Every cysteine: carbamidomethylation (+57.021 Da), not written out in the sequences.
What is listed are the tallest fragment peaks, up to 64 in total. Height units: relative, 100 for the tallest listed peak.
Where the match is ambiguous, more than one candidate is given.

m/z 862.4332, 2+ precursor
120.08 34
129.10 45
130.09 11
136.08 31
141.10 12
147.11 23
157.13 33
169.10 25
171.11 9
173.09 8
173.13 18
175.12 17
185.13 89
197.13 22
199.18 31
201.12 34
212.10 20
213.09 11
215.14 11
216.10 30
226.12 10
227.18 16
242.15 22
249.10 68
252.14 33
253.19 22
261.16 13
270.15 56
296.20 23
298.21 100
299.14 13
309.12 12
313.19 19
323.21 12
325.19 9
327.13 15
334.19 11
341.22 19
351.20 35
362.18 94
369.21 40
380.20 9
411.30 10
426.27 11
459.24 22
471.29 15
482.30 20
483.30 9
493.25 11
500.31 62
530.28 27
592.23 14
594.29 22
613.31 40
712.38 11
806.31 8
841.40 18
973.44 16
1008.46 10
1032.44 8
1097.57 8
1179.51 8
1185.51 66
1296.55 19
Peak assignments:
- y1, 147.11
- y2, 261.16
- y4, 493.25
- y5, 594.29
- y8, 973.44
- y10, 1185.51
- b2, 185.13
- b3, 298.21
- b4, 411.30
- y1-H2O, 129.10
- y1-NH3, 130.09
- y11-NH3, 1296.55
- a2, 157.13
- internal PDSYE, 592.23
- immonium Y, 136.08
Matches:
1. ALIIQPDSYETMTNK (prob. 99%)
Mods: none
Theoretical neutral mass: 1722.8498 Da
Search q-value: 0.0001
Residues the ladder does not order: A1-L2, P6-D7, S8-E10, M12-T13

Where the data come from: The study's record names Candidatus Kuenenia stuttgartensis and Candidatus Brocadia sapporoensis. Digest: trypsin. For these measurements the instrument was Q Exactive and fragmentation was done by HCD.